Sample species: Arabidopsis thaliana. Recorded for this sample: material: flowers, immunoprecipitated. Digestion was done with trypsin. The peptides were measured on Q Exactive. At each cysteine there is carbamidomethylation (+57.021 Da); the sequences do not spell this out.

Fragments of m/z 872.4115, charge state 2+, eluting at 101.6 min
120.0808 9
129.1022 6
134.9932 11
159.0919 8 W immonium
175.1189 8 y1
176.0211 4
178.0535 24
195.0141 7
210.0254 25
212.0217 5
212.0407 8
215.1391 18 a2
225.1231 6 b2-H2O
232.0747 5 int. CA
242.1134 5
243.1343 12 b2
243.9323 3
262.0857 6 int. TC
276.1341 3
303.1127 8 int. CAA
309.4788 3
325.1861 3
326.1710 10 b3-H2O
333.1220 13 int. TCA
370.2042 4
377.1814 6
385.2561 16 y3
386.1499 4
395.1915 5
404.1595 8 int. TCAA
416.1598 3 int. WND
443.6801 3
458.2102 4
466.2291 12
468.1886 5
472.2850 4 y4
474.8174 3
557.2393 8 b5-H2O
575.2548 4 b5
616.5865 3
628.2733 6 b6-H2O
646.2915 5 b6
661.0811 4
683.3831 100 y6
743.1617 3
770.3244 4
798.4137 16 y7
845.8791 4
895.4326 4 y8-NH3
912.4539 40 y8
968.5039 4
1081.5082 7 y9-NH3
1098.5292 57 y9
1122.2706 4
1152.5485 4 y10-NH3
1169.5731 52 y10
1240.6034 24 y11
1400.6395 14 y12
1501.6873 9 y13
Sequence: ELTCAAWNDPNSPLR (99%)
Modifications: only the fixed ones; Chemical formula: C74H114N22O25S; Monoisotopic mass: 1742.8046 Da; Explained intensity: 72%; Backbone bonds with an ion: 11 of 14; Neutral mass: 1742.808 Da; Order not fixed by the main ion series: E1-L2, P10-N11, P13-L14